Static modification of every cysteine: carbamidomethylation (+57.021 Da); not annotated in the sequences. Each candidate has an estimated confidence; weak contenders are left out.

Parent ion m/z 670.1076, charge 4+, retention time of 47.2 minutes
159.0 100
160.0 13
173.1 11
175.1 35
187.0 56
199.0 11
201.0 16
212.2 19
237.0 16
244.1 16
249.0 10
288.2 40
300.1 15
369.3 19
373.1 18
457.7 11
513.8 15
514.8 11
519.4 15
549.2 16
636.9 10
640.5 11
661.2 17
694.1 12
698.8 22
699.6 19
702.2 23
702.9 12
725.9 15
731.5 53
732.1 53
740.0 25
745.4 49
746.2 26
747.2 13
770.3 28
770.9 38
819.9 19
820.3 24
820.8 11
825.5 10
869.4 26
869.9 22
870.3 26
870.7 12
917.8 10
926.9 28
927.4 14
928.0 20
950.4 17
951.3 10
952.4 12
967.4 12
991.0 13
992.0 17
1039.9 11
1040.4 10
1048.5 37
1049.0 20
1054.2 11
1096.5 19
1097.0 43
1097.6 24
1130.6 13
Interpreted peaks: 159.0 -> a(2) | 175.1 -> y(1) | 187.0 -> b(2) | 288.2 -> y(2) | 300.1 -> b(3) | 369.3 -> b(4)-H2O | 457.7 -> y(7)^2+ | 661.2 -> y(16)^3+ | 702.2 -> y(11)^2+ | 731.5 -> y(18)^3+ | 770.3 -> y(12)^2+ | 820.3 -> y(13)^2+ | 825.5 -> b(8) | 869.4 -> y(14)^2+ | 926.9 -> y(15)^2+ | 991.0 -> y(16)^2+ | 1048.5 -> y(17)^2+ | 1097.0 -> y(18)^2+
Candidate peptides:
#1 SVLSVPNKDVVHMQNDVERLEIR 0.99
Mods: none
Elemental formula: C114H193N35O37S
Calculated monoisotopic mass: 2676.4017 Da
Bonds covered: 13 of 22
Protein match: Lysine-specific demethylase PHF2 (PHF2, O75151)
Location: 570-592
Protein's organism: Homo sapiens
Stretches of unproven order: S1-V2, S4-V5, M13-D16, V17-E21

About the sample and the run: Material from Homo sapiens was analysed. Experimental condition: strain: U2OS; material: cell lysate immunoprecipitate; treatment: neocarzinostatin; time: 2 h; antibody: S2P-RNAPII; extract: immunoprecipitation, on-bead digestion. The digest was prepared with trypsin. These are HCD spectra acquired on Orbitrap Fusion Lumos. Fragment masses are of low resolution, good to about 0.5 m/z.